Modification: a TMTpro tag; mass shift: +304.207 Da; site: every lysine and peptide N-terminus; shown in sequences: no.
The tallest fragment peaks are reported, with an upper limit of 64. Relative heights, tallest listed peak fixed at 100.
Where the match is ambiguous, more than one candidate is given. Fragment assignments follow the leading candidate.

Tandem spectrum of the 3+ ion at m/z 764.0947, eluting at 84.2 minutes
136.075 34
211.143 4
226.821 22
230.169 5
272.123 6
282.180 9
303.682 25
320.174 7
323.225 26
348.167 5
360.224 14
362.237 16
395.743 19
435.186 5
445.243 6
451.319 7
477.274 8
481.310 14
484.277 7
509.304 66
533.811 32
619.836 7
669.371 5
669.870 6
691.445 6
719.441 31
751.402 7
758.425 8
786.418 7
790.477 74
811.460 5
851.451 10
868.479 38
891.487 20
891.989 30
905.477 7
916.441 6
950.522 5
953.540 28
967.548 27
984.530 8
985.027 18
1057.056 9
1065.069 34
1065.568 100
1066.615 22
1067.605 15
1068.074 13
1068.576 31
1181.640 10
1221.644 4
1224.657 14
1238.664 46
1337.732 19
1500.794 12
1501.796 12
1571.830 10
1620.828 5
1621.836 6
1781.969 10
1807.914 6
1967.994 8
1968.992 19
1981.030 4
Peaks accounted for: none
Interpretation: unassigned
Measured neutral mass: 2289.262 Da

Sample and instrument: The proteins underwent trypsin digestion. The measurements were made on Orbitrap Fusion Lumos.